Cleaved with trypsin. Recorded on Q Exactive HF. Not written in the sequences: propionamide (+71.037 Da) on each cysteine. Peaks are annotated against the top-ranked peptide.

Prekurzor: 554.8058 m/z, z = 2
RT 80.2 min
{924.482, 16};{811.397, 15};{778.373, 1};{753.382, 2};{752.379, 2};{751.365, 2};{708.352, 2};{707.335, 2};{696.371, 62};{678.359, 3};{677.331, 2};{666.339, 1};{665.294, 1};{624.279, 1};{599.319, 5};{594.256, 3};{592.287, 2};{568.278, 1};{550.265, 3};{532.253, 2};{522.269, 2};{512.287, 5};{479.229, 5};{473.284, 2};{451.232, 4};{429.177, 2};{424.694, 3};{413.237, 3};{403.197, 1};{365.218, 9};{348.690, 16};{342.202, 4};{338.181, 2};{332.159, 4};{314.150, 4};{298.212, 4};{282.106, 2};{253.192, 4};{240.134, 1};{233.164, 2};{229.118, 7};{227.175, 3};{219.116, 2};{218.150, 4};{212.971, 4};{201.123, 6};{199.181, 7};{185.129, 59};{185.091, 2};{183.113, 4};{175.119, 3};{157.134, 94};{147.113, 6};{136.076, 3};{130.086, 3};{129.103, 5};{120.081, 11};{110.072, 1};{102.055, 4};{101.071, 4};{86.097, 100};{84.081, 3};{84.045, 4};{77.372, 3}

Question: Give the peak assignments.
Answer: 84.081 [immonium K-NH3]; 86.097 [immonium L/I]; 120.081 [immonium F]; 129.103 [y1-H2O]; 130.086 [y1-NH3]; 147.113 [y1]; 157.134 [a2]; 185.091 [PS internal]; 185.129 [b2]; 199.181 [LL-CO internal]; 201.123 [y2-NH3]; 218.150 [y2]; 227.175 [LL internal]; 229.118 [LD internal]; 298.212 [b3]; 314.150 [PSF-H2O internal]; 332.159 [PSF internal]; 342.202 [LLD internal]; 348.690 [y6++]; 365.218 [y3]; 413.237 [b4]; 479.229 [PSFF internal]; 512.287 [y4]; 550.265 [PSFFA internal]; 599.319 [y5]; 678.359 [y6-H2O]; 696.371 [y6]; 811.397 [y7]; 924.482 [y8]

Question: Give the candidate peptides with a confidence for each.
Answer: ALLDPSFFAK (confidence 0.99)

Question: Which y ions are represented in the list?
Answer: y1, y2, y3, y4, y5, y6, y7 and y8.

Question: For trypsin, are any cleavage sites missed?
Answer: None present.

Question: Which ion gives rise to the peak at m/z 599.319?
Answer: The signal at m/z 599.319 corresponds to y5, namely the last 5 residues (SFFAK), charge 1+.